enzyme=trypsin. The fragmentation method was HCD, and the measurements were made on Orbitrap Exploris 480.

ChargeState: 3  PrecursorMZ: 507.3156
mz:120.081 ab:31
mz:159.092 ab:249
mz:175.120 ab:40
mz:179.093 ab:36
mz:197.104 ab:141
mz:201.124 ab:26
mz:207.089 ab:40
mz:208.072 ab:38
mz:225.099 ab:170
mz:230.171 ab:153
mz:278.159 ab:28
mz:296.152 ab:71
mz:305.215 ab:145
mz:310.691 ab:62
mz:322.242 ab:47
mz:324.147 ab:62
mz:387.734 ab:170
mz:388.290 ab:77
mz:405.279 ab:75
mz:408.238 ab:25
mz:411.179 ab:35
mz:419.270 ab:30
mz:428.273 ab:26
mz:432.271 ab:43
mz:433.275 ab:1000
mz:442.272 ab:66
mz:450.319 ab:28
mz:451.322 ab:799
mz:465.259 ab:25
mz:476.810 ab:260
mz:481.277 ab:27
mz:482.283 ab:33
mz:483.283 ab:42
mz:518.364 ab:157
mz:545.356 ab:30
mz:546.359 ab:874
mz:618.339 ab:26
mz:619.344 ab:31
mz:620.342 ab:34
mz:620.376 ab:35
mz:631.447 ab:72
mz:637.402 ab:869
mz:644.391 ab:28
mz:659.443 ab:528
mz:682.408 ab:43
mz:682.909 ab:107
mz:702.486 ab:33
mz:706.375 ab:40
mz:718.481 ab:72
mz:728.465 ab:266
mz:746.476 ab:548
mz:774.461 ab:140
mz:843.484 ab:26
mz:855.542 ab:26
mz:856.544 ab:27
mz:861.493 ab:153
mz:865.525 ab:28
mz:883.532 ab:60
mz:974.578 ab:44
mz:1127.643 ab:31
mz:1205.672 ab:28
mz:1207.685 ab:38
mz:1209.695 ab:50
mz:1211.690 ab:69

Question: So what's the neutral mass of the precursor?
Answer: The neutral mass is 1518.925 Da, from (m/z − 1.00728) × 3.

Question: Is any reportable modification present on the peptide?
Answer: Yes, it bears a TMTpro tag on the N-terminus and a TMTpro tag on K7.

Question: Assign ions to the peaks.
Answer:
451.322 → y1+ +K(tmtpro)
637.402 → y2+ +W
774.461 → y3+ +H
387.734 → y3++
861.493 → y4+ +S
974.578 → y5+ +I
433.275 → b1+ +(tmtpro)-Q
546.359 → b2+ +I
659.443 → b3+ +I
746.476 → b4+ +S
883.532 → b5+ +H
442.272 → b5++
620.376 → y2-NH3+
310.691 → y2-NH3++
843.484 → y4-H2O+
728.465 → b4-H2O+
865.525 → b5-H2O+
405.279 → a1+
518.364 → a2+
631.447 → a3+
718.481 → a4+
855.542 → a5+
197.104 → internal-SH-CO
201.124 → internal-IS
207.089 → internal-SH-H2O
225.099 → internal-SH
296.152 → internal-HW-CO
324.147 → internal-HW
411.179 → internal-SHW
159.092 → W immonium
305.215 → intact tag
856.544 → a5+ isotope

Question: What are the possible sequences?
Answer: (tmtpro)-QIISHWK(tmtpro) (99%)

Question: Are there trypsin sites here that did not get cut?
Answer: No, none.